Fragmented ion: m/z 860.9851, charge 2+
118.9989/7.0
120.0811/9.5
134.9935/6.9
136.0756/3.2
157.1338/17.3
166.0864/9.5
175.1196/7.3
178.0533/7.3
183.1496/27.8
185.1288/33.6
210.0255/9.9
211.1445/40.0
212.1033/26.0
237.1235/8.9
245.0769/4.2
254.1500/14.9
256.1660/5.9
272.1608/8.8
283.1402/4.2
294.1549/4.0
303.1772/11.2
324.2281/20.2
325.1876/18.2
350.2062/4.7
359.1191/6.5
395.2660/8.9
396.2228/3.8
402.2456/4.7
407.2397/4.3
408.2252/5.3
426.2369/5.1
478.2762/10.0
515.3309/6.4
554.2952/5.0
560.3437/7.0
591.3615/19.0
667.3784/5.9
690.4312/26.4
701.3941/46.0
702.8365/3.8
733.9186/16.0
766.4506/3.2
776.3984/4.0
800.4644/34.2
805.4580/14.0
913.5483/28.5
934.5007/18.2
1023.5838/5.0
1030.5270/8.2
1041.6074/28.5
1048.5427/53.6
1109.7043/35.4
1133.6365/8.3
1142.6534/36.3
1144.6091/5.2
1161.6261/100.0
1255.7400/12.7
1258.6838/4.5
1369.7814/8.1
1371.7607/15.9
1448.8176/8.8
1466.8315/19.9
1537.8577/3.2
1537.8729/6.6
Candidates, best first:
1) HGVLALVDENLPIIAF	secure, 99%
Mods: none | Molecular formula: C81H129N19O22 | Protein: Glutamine--fructose-6-phosphate aminotransferase [isomerizing] (GFA1, P14742) | Protein's organism: Saccharomyces cerevisiae | Termini: one end was not made by the enzyme | Order taken from the database: H1-V3
Ions assigned: 166.0864 [y1 +F], 237.1235 [y2 +A], 350.2062 [y3 +I], 560.3437 [y5 +PI], 294.1549 [b3 +HGV], 407.2397 [b4 +L], 478.2762 [b5 +A], 591.3615 [b6 +L], 690.4312 [b7 +V], 805.4580 [b8 +D], 934.5007 [b9 +E], 1048.5427 [b10 +N], 1161.6261 [b11 +L], 1258.6838 [b12 +P], 1371.7607 [b13 +I], 1030.5270 [b10-H2O], 1144.6091 [b11-NH3], 1466.8315 [b14-H2O], 733.9186 [b14-H2O^2], 1537.8729 [b15-H2O], 1133.6365 [a11], 324.2281 [int. LPI], 325.1876 [int. NLP], 359.1191 [int. DEN], 395.2660 [int. PIIA], 120.0811 [F immonium]

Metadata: Species listed for the study: Chlamydomonas reinhardtii and Saccharomyces cerevisiae. Conditions of this sample: material: cell lysate; medium: full medium with 2% glucose; extract: GFP-Trap co-immunoprecipitation, on-bead tryptic digest. Proteins were subjected to digestion with trypsin. The spectra were recorded on Q Exactive HF. The software merged each recognised isotope cluster into one peak at charge 1.